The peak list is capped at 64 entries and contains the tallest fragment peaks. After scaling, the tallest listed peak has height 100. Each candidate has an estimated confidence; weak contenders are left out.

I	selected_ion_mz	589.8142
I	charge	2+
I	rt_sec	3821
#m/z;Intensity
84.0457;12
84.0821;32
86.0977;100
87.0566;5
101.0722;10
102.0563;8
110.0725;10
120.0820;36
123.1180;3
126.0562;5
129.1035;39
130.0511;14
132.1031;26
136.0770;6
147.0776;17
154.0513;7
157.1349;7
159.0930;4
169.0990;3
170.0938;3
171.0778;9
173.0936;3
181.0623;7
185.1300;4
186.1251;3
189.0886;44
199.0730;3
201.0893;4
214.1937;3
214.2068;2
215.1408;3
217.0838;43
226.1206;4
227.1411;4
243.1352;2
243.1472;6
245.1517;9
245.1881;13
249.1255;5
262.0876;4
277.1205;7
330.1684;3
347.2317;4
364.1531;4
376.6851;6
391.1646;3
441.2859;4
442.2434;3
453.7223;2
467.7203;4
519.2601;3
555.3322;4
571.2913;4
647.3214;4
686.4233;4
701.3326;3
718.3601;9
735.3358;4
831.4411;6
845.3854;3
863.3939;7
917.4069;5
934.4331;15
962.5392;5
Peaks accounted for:
* 86.0977 = immonium L/I
* 189.0886 = a2
* 217.0838 = b2
* 120.0820 = immonium F
* 84.0821 = immonium K-17
* 132.1031 = y1
* 934.4331 = b8
* 245.1881 = y2
* 84.0457 = immonium E-18
* 101.0722 = immonium Q
* 102.0563 = immonium E
* 277.1205 = internal-EF
* 863.3939 = b7
* 157.1349 = internal-AL-28
* 243.1472 = internal-NK
* 87.0566 = immonium N
* 249.1255 = internal-EF-28
* 917.4069 = b8-17
* 962.5392 = y8
* 686.4233 = y6
* 364.1531 = b3
* 735.3358 = b6
* 185.1300 = internal-AL
* 467.7203 = b8^2
* 441.2859 = internal-KQAL
* 442.2434 = internal-NKQA
* 519.2601 = internal-FENK
* 391.1646 = internal-FEN
* 845.3854 = b7-18
* 199.0730 = b2-18
Sequence: SEFENKQALL
Match confidence: firm
Alternatives: n/a
Formula: C52H83N13O18
Precursor error: +13.5 ppm
Bond coverage: 7 of 9
Source protein: Serine-protein kinase ATM (ATM, Q13315)
Order not fixed by the main ion series: S1-E2, N5-K6

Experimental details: Sampled organism(s): Homo sapiens. Experimental condition: strain: HAP1; material: cultured cells; extract: HLA class I immunopeptides (W6/32 immunoprecipitation). Note that the peptides were measured with no protease digestion. Mass spectrometer Q Exactive HF, fragmentation HCD.